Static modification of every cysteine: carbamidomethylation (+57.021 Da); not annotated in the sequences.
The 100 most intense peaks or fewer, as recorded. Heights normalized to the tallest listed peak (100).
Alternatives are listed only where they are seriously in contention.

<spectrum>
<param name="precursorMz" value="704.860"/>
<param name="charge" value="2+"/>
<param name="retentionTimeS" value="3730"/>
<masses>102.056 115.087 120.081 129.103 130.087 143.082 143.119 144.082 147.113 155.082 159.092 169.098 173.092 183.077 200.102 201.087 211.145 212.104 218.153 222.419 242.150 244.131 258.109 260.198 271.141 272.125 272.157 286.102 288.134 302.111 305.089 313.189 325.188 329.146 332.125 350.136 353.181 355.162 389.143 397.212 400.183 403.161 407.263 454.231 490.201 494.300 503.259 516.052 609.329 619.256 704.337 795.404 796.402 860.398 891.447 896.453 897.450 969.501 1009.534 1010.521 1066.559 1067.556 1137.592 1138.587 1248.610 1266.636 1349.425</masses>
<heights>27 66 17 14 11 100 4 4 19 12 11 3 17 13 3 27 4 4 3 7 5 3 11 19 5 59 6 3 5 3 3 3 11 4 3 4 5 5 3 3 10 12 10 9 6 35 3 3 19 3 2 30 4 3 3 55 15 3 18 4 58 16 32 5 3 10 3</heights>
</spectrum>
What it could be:
* AAEAGLTWDSFLK (0.99)
PTMs: none; Monoisotopic mass: 1407.7034 Da; Explained intensity: 86%; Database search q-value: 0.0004; Stretches of unproven order: none
Matched peaks: 143.082 b2; 115.087 a2; 272.125 b3; 1066.559 y9; 896.453 y7; 494.300 y4; 1137.592 y10; 795.404 y6; 201.087 internal-AE; 102.056 imm(E); 609.329 y5; 147.113 y1; 260.198 y2; 1009.534 y8; 120.081 imm(F); 173.092 internal-AE-CO; 1067.556 y9 M+1; 897.450 y7 M+1; 129.103 y1-H2O; 183.077 internal-AE-H2O; 403.161 internal-TWD; 159.092 imm(W); 130.087 y1-NH3; 258.109 internal-EAG; 407.263 y3; 400.183 b5; 1266.636 y11; 1138.587 y10 M+1; 288.134 internal-TW; 242.150 internal-AGL; 350.136 internal-DSF; 796.402 y6 M+1; 329.146 internal-AEAG; 1248.610 y11-H2O; 389.143 internal-WDS; 244.131 a3; 332.125 internal-DSF-H2O

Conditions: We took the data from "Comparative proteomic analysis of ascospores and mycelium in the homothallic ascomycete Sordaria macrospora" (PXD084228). This one is from Sordaria macrospora. Cleaved with trypsin. How were the spectra acquired? On Q Exactive HF, using HCD.